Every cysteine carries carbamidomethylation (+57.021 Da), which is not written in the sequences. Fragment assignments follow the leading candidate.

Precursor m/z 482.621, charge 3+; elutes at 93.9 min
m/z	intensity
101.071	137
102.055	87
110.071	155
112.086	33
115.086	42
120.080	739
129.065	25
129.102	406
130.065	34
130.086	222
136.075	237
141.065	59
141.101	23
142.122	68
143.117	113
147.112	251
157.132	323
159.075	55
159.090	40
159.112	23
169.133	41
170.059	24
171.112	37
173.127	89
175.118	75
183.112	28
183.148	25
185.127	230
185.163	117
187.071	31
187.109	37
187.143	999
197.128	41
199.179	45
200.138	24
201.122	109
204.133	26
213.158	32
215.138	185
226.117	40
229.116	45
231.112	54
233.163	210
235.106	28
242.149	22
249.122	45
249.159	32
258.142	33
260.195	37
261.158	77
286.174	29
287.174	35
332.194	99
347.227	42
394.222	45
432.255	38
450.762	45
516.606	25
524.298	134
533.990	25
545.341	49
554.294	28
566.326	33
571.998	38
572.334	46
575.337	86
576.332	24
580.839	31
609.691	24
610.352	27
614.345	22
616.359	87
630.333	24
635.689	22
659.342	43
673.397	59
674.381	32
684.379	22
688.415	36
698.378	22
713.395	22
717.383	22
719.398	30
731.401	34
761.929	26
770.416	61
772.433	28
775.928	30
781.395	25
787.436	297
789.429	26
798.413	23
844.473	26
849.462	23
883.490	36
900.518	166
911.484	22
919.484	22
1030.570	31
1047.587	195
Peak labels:
y1 +K: 147.11
y3 +RE: 432.26
y4 +L: 545.34
y5 +Q: 673.40
y6 +N: 787.44
y6++: 394.22
y7 +I: 900.52
y7++: 450.76
y8 +F: 1047.59
y8++: 524.30
y9++ +I: 580.84
y10++ +A: 616.36
b2 +TI: 215.14
b3 +A: 286.17
y1-H2O: 129.10
y1-NH3: 130.09
y2-H2O: 258.14
y2-NH3++: 130.07
y6-NH3: 770.42
y8-NH3: 1030.57
b2-H2O: 197.13
b8-H2O: 883.49
a2: 187.14
int(IA-CO): 157.13
int(IA): 185.13
int(IF-CO): 233.16
int(QL): 242.15
int(IF): 261.16
int(AIF): 332.19
imm(Q): 101.07
imm(E): 102.06
imm(R-NH3): 112.09
imm(F): 120.08
Peptide call: TIAIFINQLREK
Assignment confidence: 99%
Modified residues: none
Calculated mass: 1444.8402 Da
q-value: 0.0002
Order not shown by the fragments: T1-I2, R10-E11

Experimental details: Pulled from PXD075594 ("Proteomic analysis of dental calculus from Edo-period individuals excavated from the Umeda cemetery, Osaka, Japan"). Recorded for this sample: organism: Homo sapiens; material: dental calculus (archaeological). The digesting enzyme was trypsin. Setup: Q Exactive Plus, HCD.